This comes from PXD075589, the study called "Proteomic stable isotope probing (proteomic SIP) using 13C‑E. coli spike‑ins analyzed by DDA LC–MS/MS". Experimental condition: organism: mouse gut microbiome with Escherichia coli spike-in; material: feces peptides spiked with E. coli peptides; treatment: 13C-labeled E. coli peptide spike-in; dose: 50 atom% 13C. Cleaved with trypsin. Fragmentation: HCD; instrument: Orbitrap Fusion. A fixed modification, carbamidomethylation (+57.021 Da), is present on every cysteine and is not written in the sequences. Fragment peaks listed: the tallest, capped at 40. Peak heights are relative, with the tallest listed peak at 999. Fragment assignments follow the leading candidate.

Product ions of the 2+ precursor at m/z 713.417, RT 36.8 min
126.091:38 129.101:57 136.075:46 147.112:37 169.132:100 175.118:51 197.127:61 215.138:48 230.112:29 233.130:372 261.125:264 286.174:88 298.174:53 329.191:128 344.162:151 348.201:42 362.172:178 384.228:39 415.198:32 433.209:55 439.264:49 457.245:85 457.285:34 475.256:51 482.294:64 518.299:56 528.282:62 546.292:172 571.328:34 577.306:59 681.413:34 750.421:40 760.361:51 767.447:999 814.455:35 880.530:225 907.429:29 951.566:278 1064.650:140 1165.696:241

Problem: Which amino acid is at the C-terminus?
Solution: Arginine, written R.

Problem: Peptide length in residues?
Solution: Residues: 13.

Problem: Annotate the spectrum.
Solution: 175.118: y1 | 329.191: y3 | 457.285: y4 | 571.328: y5 | 767.447: y7 | 384.228: y7²⁺ | 880.530: y8 | 951.566: y9 | 1064.650: y10 | 1165.696: y11 | 261.125: b2 | 362.172: b3 | 475.256: b4 | 546.292: b5 | 750.421: y7-NH3 | 197.127: b2-CH4SO | 298.174: b3-CH4SO | 344.162: b3-H2O | 457.245: b4-H2O | 482.294: b5-CH4SO | 528.282: b5-H2O | 233.130: a2 | 518.299: a5 | 681.413: precursor-CH4SO²⁺ | 215.138: internal IT | 286.174: internal TLA | 439.264: internal PVNK

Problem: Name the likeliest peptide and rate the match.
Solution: M[+15.9949]ITLAIPVNKPGR, probability 99%

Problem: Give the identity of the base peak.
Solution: The peak at m/z 767.447 is assigned to y7, which represents the last 7 residues (PVNKPGR), charge 1+.

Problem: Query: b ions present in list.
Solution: b2, b3, b4 and b5.

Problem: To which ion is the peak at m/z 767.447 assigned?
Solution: The peak at m/z 767.447 is the ion y7, which here means the last 7 residues (PVNKPGR), charge 1+.